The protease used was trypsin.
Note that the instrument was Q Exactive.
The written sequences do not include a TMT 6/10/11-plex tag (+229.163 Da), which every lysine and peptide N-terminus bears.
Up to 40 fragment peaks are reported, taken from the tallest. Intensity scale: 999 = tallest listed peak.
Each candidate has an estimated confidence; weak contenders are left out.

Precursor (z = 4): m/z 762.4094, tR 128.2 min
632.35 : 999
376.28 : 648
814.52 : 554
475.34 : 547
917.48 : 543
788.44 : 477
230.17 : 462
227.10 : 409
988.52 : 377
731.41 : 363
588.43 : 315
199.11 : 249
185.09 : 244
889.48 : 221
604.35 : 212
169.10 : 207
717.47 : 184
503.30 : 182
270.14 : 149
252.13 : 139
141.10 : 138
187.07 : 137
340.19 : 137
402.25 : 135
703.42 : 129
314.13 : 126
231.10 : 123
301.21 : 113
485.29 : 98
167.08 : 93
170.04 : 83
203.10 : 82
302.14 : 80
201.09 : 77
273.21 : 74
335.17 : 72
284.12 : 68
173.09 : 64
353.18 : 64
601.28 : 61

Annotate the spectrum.
141.10 is internal AP-CO, 169.10 is internal AP, 173.09 is internal AT, 185.09 is internal TT-H2O, 187.07 is internal GE, 199.11 is internal PE-CO, 201.09 is internal EA, 203.10 is internal TT, 227.10 is internal PE, 230.17 is intact tag, 231.10 is internal TE, 252.13 is internal PAT-H2O, 270.14 is internal PAT, 273.21 is a1, 284.12 is internal TEA-H2O, 301.21 is b1, 302.14 is internal TEA, 340.19 is internal ELP, 376.28 is y1, 402.25 is b2, 475.34 is y2, 485.29 is b3-H2O, 503.30 is b3, 588.43 is y3, 601.28 is internal PATTTE, 604.35 is a4, 632.35 is b4, 703.42 is a5, 717.47 is y4, 731.41 is b5, 788.44 is b6, 814.52 is y5, 889.48 is a7, 917.48 is b7, 988.52 is b8

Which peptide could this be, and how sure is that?
ATTEVGEAPATTTEAETTELPEIVK, very strong, 99%

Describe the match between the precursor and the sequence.
m/z calculated: 762.4076. Resulting error: +2.4 ppm.

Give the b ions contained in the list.
b1, b2, b3, b4, b5, b6, b7 and b8.

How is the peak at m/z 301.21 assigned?
Peak m/z 301.21 -> b1: the first residue (A), charge 1+.

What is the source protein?
Protein CURVATURE THYLAKOID 1B, chloroplastic (CURT1B, Q8LCA1), residues 64 to 88 (shared; other genes: 1).